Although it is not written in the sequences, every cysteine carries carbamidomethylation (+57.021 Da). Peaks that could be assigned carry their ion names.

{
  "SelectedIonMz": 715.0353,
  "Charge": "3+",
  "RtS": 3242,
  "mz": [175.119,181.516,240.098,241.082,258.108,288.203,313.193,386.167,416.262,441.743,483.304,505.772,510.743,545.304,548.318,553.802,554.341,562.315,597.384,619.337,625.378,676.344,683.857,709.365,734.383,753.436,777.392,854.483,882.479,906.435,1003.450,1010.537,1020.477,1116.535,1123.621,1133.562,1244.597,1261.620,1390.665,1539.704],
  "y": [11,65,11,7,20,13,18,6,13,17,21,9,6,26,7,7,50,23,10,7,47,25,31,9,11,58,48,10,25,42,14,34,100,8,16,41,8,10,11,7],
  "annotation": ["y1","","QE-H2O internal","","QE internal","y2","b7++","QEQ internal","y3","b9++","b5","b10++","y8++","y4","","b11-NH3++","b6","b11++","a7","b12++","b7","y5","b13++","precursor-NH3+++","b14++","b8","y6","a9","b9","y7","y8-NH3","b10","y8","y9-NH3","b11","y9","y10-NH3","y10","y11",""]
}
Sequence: RAALAAAQEQLNETMEQLR, probability 99%
Modified residues: none | Chemical formula: C88H151N29O31S | Protein match: Uncharacterized protein (CHLRE_09g392282v5, A0A2K3DE97) | Residues: 2944-2962 | Protein's organism: Chlamydomonas reinhardtii | Order not shown by the fragments: R1-A5

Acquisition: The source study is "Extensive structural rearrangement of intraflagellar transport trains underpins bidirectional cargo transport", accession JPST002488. The sample comes from Chlamydomonas reinhardtii. Recorded for this sample: strain: CC-4422 (dhc1b-3, mt+); genotype: dhc1b-3 temperature-sensitive dynein-2 heavy chain mutant; material: cilia; treatment: 34 °C for 10 hours, in situ DSSO cross-linking; medium: Tris-acetate-phosphate (TAP); extract: DSSO cross-linked peptides, size exclusion chromatography fraction; fraction: SEC C4. Enzymatic digestion was performed using trypsin. The instrument used was Orbitrap Eclipse.